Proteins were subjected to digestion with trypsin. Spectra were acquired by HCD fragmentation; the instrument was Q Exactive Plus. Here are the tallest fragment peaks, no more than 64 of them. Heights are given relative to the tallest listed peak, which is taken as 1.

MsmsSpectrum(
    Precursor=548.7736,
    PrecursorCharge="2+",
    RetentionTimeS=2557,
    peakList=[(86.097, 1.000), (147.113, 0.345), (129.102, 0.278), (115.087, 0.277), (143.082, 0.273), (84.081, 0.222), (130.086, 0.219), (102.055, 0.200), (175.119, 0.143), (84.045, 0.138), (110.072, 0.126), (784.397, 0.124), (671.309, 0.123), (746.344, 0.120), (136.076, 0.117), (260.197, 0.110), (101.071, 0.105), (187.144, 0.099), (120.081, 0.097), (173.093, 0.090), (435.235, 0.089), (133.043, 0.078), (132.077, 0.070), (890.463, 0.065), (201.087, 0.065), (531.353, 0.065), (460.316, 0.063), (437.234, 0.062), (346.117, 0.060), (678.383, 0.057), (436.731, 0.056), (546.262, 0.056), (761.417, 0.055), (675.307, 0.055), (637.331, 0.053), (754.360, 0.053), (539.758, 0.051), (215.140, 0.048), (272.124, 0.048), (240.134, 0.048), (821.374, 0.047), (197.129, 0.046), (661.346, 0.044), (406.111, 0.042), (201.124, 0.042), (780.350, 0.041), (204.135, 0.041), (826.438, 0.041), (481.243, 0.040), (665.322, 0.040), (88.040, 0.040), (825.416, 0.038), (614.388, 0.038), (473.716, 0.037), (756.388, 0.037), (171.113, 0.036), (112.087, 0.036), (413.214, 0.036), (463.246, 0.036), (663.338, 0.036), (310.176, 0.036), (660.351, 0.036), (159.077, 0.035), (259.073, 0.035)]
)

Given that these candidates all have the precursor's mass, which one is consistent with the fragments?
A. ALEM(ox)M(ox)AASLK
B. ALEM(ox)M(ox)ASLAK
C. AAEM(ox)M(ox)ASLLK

C, sequence AAEM(ox)M(ox)ASLLK. b and y ions matched to peaks: 2 for A, 1 for B and 9 for C.

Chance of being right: 99%
Peak labels: 84.05 imm(E-H2O), 84.08 imm(K-NH3), 86.10 imm(L/I), 102.06 imm(E), 115.09 a2, 129.10 y1-H2O, 130.09 y1-NH3, 143.08 b2, 147.11 y1, 159.08 int AS, 173.09 int AE-CO, 201.09 int AE, 201.12 int SL, 260.20 y2, 272.12 b3, 413.21 y7^2, 460.32 y4, 531.35 y5, 614.39 y6-CH4SO, 678.38 y6, 761.42 y7-CH4SO, 825.42 y7, 890.46 y8-CH4SO